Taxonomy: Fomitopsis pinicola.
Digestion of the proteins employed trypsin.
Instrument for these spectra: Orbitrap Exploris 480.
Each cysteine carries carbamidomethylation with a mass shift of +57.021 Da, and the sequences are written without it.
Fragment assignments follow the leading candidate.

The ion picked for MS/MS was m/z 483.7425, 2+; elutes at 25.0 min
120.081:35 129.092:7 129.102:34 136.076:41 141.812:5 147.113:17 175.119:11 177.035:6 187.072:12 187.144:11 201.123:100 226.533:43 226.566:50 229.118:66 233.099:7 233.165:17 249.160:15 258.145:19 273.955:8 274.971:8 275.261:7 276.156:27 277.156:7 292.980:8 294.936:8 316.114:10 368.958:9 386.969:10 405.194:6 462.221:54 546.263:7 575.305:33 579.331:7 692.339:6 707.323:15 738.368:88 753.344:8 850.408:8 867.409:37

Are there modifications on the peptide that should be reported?
No reportable modification.

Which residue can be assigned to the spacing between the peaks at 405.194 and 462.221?
For a gap of 57.027, the match is glycine (G), with residue mass 57.021.

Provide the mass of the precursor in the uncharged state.
965.470 Da, obtained as 2 × (m/z − 1.00728).

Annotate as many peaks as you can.
y1	147.113
y2	276.156
y3	405.194
y4	462.221
y5	575.305
y6	738.368
y7	867.409
b2	229.118
y1-H2O	129.102
y2-H2O	258.145
a2	201.123
internal GE	187.072
internal YL-CO	249.160
internal YL	277.156
internal GEE	316.114
immonium Y	136.076

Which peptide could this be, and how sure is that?
VEYLGEEK
Probability correct: 0.99

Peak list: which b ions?
b2.